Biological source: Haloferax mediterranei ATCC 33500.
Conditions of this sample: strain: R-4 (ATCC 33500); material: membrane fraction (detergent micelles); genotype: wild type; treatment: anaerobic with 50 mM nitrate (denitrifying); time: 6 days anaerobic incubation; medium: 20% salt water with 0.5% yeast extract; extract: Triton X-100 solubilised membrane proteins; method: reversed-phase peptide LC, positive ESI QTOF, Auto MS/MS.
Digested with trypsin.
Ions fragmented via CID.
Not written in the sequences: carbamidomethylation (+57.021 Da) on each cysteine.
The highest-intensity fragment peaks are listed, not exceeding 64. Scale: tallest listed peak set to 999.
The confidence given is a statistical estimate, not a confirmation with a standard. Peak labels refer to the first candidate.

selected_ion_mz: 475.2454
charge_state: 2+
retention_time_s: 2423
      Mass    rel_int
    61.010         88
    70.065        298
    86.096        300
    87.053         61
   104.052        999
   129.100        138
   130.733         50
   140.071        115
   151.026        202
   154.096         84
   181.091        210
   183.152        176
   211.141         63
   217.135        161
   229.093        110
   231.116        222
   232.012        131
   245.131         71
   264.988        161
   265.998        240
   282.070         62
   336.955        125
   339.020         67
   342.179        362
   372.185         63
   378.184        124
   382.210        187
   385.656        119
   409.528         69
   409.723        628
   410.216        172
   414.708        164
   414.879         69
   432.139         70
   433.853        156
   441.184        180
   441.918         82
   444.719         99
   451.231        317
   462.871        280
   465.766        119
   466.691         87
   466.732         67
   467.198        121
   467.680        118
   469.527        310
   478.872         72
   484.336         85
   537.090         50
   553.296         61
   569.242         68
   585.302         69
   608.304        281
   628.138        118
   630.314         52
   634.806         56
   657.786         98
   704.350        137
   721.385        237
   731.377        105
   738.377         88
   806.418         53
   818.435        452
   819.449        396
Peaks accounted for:
70.07  imm P
86.10  imm L/I
104.05  imm M
129.10  y1-H2O
181.09  y4-NH3++
342.18  b3
409.72  y8++
466.73  p-NH3++
585.30  int. PIMVGS
608.30  y6
704.35  y7-NH3
721.39  y7
818.44  y8
Sequences that fit:
1) MPIMVGSSK (0.85)
2) something else (0.15)
Modified residues: none
Precursor mass error: -1.1 ppm
From protein: DNA-directed RNA polymerase (rpoB'', I3R1G0)
Protein positions: 126-134